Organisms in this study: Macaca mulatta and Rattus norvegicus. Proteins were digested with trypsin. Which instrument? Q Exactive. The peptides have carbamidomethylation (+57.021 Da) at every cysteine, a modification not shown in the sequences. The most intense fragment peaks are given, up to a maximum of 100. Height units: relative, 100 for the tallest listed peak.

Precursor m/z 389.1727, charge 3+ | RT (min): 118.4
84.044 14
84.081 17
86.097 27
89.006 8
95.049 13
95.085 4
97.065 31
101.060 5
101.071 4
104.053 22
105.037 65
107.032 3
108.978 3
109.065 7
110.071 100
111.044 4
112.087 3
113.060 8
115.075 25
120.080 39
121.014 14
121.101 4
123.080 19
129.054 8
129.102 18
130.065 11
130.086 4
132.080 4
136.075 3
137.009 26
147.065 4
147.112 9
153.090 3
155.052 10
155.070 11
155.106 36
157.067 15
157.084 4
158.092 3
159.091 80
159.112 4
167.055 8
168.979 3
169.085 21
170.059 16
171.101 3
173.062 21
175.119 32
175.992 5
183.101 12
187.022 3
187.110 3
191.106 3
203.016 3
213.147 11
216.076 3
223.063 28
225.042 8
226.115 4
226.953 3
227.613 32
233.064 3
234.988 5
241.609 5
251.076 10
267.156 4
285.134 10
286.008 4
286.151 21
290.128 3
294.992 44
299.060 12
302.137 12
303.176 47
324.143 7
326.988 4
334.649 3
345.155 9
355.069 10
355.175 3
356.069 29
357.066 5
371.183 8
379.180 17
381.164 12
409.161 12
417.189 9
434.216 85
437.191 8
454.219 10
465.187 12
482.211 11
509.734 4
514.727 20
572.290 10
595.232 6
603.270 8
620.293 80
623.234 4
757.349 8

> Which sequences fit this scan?
M[Oxidation]GGFHWMQR (99%)

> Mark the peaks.
175.119 (y1) | 303.176 (y2) | 434.216 (y3) | 620.293 (y4) | 757.349 (y5) | 379.180 (y5²⁺) | 509.734 (y8²⁺) | 158.092 (y1-NH3) | 286.151 (y2-NH3) | 417.189 (y3-NH3) | 603.270 (y4-NH3) | 302.137 (y4-NH3²⁺) | 345.155 (b4-CH4SO) | 482.211 (b5-CH4SO) | 84.044 (Q-NH3 immonium) | 101.071 (Q immonium) | 104.053 (M immonium) | 110.071 (H immonium) | 112.087 (R-NH3 immonium) | 120.080 (F immonium) | 159.091 (W immonium)